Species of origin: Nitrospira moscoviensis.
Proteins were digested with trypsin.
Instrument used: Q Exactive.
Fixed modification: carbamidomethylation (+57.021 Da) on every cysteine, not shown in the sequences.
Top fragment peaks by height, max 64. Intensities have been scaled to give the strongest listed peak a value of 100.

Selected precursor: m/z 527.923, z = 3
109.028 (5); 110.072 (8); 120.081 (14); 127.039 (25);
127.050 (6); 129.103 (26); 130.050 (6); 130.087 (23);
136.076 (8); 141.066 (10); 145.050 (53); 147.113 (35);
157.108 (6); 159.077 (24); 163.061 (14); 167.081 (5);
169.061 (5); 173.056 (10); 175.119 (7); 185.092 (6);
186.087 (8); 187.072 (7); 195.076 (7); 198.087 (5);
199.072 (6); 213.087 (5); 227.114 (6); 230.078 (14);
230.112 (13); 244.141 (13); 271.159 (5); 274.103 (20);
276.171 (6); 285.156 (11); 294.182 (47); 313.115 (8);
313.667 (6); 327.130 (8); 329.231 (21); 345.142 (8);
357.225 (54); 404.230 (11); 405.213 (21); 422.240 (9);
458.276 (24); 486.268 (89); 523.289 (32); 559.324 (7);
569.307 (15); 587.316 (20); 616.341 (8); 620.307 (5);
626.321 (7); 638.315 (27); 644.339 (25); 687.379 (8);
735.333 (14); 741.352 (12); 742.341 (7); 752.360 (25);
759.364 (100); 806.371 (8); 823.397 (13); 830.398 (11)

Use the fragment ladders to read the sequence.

The uncharged mass of the precursor at m/z 527.923 (3+) is 1580.747 Da.

From the C-terminus, the y series, with water plus one proton (19.018) as its origin:
y1 147.113: +128.095 = K
y2 294.182: +147.069 = F
y3 422.240: +128.058 = Q
y4 523.289: +101.049 = T
y5 638.315: +115.026 = D
y6 752.360: +114.045 = N
y7 823.397: +71.037 = A
From the final y ion to the full peptide (MH+): 758.36 = a gap of unknown composition

Here is the b series, read from the N-terminus and starting from a proton (1.007):
b2 244.141: +243.134 = a gap that could be D + K, or R + S
b3 357.225: +113.084 = L/I
b4 486.268: +129.043 = E
b5 587.316: +101.048 = T
b6 644.339: +57.023 = G
b7 759.364: +115.025 = D
b8 830.398: +71.034 = A

Result: [243.134]LETGDANDTQFK, incomplete where a mass is shown. Read L as L or I.

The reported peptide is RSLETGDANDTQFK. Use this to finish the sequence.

- RS: calculated 243.133, observed 243.134
The whole peptide comes to 1580.743 Da, against 1580.747 measured.

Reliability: 99%
Peak annotations: 120.081 [immonium F], 129.103 [y1-H2O], 130.087 [y1-NH3], 141.066 [int. TG-H2O], 147.113 [y1], 159.077 [int. TG], 173.056 [int. GD], 186.087 [int. AN], 187.072 [int. DA], 227.114 [b2-NH3], 230.078 [int. ND], 230.112 [int. TQ], 244.141 [b2], 274.103 [int. TGD], 276.171 [y2-H2O], 285.156 [b5-H2O^2], 294.182 [y2], 313.667 [b6-H2O^2], 327.130 [int. DTQ-H2O], 329.231 [a3], 345.142 [int. DTQ], 357.225 [b3], 404.230 [y3-H2O], 405.213 [y3-NH3], 422.240 [y3], 458.276 [a4], 486.268 [b4], 523.289 [y4], 559.324 [a5], 569.307 [b5-H2O], 587.316 [b5], 616.341 [a6], 620.307 [y5-H2O], 626.321 [b6-H2O], 638.315 [y5], 644.339 [b6], 735.333 [y6-NH3], 741.352 [b7-H2O], 742.341 [b7-NH3], 752.360 [y6], 759.364 [b7], 806.371 [y7-NH3], 823.397 [y7], 830.398 [b8]